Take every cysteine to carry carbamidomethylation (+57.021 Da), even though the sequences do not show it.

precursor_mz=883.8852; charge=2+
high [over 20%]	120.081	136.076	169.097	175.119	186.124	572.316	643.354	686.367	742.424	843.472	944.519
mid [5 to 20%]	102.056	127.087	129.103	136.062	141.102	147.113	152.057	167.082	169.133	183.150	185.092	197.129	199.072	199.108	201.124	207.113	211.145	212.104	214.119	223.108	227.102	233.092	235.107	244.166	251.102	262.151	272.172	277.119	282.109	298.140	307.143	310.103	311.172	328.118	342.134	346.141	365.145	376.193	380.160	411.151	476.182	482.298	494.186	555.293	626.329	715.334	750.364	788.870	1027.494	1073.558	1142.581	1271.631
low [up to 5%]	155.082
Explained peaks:
- y5, 572.316
- y6, 643.354
- F immonium, 120.081
- internal VN-CO, 186.124
- y1, 175.119
- y8, 843.472
- y7, 742.424
- Y immonium, 136.076
- y9, 944.519
- internal AP, 169.097
- internal AP-CO, 141.102
- y2, 262.151
- b2, 251.102
- y11-H3PO4, 1142.581
- b3-H2O, 380.160
- a2, 223.108
- internal FE, 277.119
- y3, 376.193
- internal VN, 214.119
- y12-H3PO4, 1271.631
- internal SF-CO, 207.113
- E immonium, 102.056
- internal TV, 201.124
- y5-NH3, 555.293
- b2-H2O, 233.092
- y6-NH3, 626.329
- internal SF, 235.107
- internal PVN, 311.172
- y10, 1073.558
- internal PV-CO, 169.133
- internal PV, 197.129
Best hit: YSFES(ph)ETTVAPVNSR
Confidence: 0.99
Close rivals: none found
Modifications: phosphorylation on S5
Calculated monoisotopic mass: 1765.7560 Da
Matched intensity: 71%
Protein match: Uncharacterized protein (NCU08986, U9W578)
Location: 117-131
Protein's organism: Neurospora crassa
Observed mass: 1765.756 Da
Residues the ladder does not order: Y1-S2, F3-S5, P11-V12

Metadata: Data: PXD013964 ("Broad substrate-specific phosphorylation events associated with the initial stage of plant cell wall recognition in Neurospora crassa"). organism=Neurospora crassa. Protein digestion was performed with trypsin. Recorded on Q Exactive.